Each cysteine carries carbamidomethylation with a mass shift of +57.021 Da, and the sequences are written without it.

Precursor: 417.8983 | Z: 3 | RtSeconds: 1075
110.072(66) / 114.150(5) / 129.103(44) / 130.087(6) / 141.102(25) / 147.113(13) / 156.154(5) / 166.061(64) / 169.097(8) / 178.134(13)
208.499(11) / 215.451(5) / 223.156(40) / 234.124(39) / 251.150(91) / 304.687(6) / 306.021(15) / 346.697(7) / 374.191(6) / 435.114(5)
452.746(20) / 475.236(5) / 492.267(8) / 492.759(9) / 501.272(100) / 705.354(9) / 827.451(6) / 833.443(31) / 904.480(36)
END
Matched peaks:
110.072 → imm H
129.103 → y1-18
130.087 → y1-17
141.102 → int(PA-28)
147.113 → y1
169.097 → int(PA)
223.156 → a2
251.150 → b2
452.746 → y8^2
492.267 → y9-18^2
492.759 → y9-17^2
501.272 → y9^2
705.354 → y6
833.443 → y7
904.480 → y8
Candidate: LHPAKDREGTK (firm, 99%)
PTMs: none
Formula: C53H90N18O17
Monoisotopic mass: 1250.6731 Da
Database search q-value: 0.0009
Precursor neutral mass: 1250.673 Da
Residues whose order the peaks leave open: L1-H2, D6-T10

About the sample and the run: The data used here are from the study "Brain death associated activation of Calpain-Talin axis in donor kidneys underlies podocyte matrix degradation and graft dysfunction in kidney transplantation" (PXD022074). Species of origin: Homo sapiens. Recorded for this sample: run type: fraction series; material: kidney cortex biopsy, pooled; fraction: gel slice 06. The digestion used trypsin. The experiment used Q Exactive HF as its mass spectrometer.